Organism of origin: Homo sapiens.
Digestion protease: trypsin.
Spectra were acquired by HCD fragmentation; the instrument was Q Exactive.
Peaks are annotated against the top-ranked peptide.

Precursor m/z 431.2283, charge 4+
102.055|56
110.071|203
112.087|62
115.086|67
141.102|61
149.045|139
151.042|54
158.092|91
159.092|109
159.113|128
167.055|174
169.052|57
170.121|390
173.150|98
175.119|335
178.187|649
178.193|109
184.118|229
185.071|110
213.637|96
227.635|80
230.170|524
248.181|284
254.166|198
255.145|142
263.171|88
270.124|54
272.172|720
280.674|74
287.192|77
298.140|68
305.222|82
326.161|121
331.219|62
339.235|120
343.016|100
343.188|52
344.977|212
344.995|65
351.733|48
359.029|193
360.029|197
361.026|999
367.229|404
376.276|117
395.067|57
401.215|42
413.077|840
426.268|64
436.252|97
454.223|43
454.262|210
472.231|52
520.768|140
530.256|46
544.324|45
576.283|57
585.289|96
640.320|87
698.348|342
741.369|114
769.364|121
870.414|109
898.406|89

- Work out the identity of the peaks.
  175.119 y1, 272.172 y2, 401.215 y3, 530.256 y4, 698.348 y6, 520.768 y8 2+, 585.289 y9 2+, 367.229 b1, 184.118 b1 2+, 454.262 b2, 227.635 b2 2+, 158.092 y1-NH3, 255.145 y2-NH3, 576.283 y9-H2O 2+, 436.252 b2-H2O, 339.235 a1, 426.268 a2, 298.140 internal PAE, 454.223 internal EWR-H2O, 472.231 internal EWR, 102.055 immonium E, 110.071 immonium H, 112.087 immonium R-NH3, 159.092 immonium W, 230.170 whole tag

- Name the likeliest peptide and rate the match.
  - (tmt)-HSVEWRPAEEPR | 99%

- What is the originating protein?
  Procollagen galactosyltransferase 1 (COLGALT1, Q8NBJ5), residues 113 to 124.